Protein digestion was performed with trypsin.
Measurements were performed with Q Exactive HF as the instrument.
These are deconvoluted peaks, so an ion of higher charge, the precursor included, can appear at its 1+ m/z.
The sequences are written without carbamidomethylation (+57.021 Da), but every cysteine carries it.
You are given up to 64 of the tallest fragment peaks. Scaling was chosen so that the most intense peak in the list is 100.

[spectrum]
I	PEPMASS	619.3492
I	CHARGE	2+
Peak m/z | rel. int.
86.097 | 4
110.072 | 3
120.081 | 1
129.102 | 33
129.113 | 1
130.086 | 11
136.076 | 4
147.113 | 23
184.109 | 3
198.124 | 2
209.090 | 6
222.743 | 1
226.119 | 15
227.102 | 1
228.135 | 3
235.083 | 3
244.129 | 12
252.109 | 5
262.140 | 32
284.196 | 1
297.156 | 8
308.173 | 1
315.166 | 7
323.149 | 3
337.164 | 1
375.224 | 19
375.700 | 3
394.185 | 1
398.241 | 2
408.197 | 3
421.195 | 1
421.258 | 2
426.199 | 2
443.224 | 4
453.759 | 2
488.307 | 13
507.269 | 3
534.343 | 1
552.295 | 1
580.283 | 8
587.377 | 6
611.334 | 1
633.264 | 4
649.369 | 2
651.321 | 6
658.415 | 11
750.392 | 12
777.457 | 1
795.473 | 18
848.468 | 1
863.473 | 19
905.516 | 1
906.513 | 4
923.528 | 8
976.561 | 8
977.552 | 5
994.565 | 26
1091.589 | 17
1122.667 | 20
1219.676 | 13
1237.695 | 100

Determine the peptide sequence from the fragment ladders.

For precursor m/z 619.3492 and charge 2+: neutral mass 1236.684 Da.

y series | from C-terminus | start H2O + H+ (19.018):
y1 147.113: +128.095 = K
y2 262.140: +115.027 = D
y3 375.224: +113.084 = L/I
y4 488.307: +113.083 = L/I
y5 587.377: +99.070 = V
y6 658.415: +71.038 = A
y7 795.473: +137.058 = H
y8 923.528: +128.055 = Q
y9 994.565: +71.037 = A
y10 1122.667: +128.102 = K
Delta (MH+ - last y): 115.02 = D

From a start of one proton (1.007), the b ions read from the N-terminal end:
b2 244.129: +243.122 = perhaps D + K, or R + S (order unknown)
b3 315.166: +71.037 = A
b4 443.224: +128.058 = Q
b5 580.283: +137.059 = H
b6 651.321: +71.038 = A
b7 750.392: +99.071 = V
b8 863.473: +113.081 = L/I
b9 976.561: +113.088 = L/I
b10 1091.589: +115.028 = D
What remains between the final b ion and the whole peptide (MH+, less water)? 128.09 = K

Matched to DKAQHAVILDK, 1236.683 Da calc. The ladders do not distinguish L from I.

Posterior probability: 99%
Peaks accounted for:
| m/z | ion |
|---|---|
| 86.097 | imm L/I |
| 110.072 | imm H |
| 129.102 | y1-18 |
| 130.086 | y1-17 |
| 147.113 | y1 |
| 226.119 | b2-18 |
| 227.102 | b2-17 |
| 244.129 | b2 |
| 262.140 | y2 |
| 284.196 | internal-AVI |
| 297.156 | b3-18 |
| 308.173 | internal-HAV |
| 315.166 | b3 |
| 337.164 | internal-AQH |
| 375.224 | y3 |
| 375.700 | b7^2+ |
| 398.241 | y7^2+ |
| 408.197 | internal-AQHA |
| 421.258 | internal-HAVI |
| 426.199 | b4-17 |
| 443.224 | b4 |
| 453.759 | y8-17^2+ |
| 488.307 | y4 |
| 580.283 | b5 |
| 587.377 | y5 |
| 651.321 | b6 |
| 658.415 | y6 |
| 750.392 | b7 |
| 777.457 | y7-18 |
| 795.473 | y7 |
| 863.473 | b8 |
| 905.516 | y8-18 |
| 906.513 | y8-17 |
| 923.528 | y8 |
| 976.561 | b9 |
| 977.552 | y9-17 |
| 994.565 | y9 |
| 1091.589 | b10 |
| 1122.667 | y10 |
| 1237.695 | precursor |